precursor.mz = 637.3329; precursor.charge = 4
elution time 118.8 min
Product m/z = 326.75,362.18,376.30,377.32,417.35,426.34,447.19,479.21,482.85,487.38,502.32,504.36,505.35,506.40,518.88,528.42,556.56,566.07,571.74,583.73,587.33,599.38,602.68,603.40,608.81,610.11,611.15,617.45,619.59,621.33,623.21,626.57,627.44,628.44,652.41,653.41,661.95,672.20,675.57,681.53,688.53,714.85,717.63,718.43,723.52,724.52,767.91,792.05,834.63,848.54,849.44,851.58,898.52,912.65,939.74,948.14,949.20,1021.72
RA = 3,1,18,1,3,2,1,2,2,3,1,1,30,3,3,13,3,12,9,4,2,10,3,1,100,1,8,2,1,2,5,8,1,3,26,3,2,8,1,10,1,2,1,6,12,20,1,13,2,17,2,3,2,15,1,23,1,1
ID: [+229.1629]-M[+15.9949]EHVQADHELFLQAFEK[+229.1629] [0.99]
Modified residues: a TMT 6/10/11-plex tag on the N-terminus, oxidation on M1 and a TMT 6/10/11-plex tag on K17
Formula: C109[13C]8H178N26[15N]2O33S
Theoretical neutral mass: 2545.3041 Da
Precursor error: -0.6 ppm
Intensity explained: 71%
Backbone bonds with an ion: 8 of 16
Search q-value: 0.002
Source protein: Polycomb protein SUZ12 (SUZ12, Q15022)
Residues the ladder does not order: M1-E9
Labelled peaks: 326.75 (y3^2) | 376.30 (y1) | 426.34 (y5^2) | 487.38 (y2-H2O) | 505.35 (y2) | 528.42 (b11^3) | 556.56 (y7^2) | 566.07 (b12^3) | 608.81 (b13^3) | 652.41 (y3) | 653.41 (y3 13C) | 661.95 (b9^2) | 681.53 (b15^3 or y15^3) | 723.52 (y4) | 792.05 (b11^2) | 848.54 (b12^2) | 851.58 (y5) | 912.65 (b13^2) | 948.14 (b14^2)

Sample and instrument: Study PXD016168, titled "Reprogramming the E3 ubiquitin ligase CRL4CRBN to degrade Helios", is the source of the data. Biological source: Homo sapiens. Recorded for this sample: run type: fraction series; strain: Jurkat; material: cells; health: T-cell acute lymphoblastic leukemia cell line; time: 4 hours; tmt channels: vehicle (DMSO) x3, ALV1 1 µM, ALV2 1 µM; fraction: 12. Digestion protease: trypsin. Run on Orbitrap Fusion Lumos, fragmented with CID. Low-resolution MS/MS; allow 0.5 m/z on fragment masses.